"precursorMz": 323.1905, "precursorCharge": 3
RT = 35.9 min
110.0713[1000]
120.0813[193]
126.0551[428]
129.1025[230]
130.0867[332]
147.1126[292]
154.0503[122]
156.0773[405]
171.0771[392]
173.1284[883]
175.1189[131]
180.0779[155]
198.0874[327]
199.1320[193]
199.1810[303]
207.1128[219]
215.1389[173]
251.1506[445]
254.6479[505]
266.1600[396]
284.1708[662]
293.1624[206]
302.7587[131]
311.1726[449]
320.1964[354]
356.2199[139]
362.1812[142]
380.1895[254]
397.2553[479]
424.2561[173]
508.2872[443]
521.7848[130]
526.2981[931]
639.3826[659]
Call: QSLLELHK
Match confidence: 0.99
Modifications: none; Chemical formula: C43H74N12O13; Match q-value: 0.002; Taxon: Homo sapiens; Measured neutral mass: 966.550 Da; Residues the ladder does not order: Q1-L3
Labelled peaks: 110.0713 immonium H, 129.1025 y1-H2O+, 130.0867 y1-NH3+, 147.1126 y1+, 198.0874 b2-H2O+, 199.1320 y3++, 251.1506 int LH, 254.6479 y4-H2O++, 266.1600 y2-H2O+, 284.1708 y2+, 311.1726 b3-H2O+, 320.1964 y5++, 356.2199 int LLE, 362.1812 int ELH-H2O, 380.1895 int ELH, 397.2553 y3+, 424.2561 b4-H2O+, 508.2872 y4-H2O+, 526.2981 y4+, 639.3826 y5+

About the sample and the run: The sample comes from Homo sapiens. Sample details: material: laser-microdissected kidney biopsy tissue (FFPE); clinical group: idiopathic nephrotic syndrome. For digestion, trypsin was used. MS2 spectra: HCD, acquired on Orbitrap Exploris 480.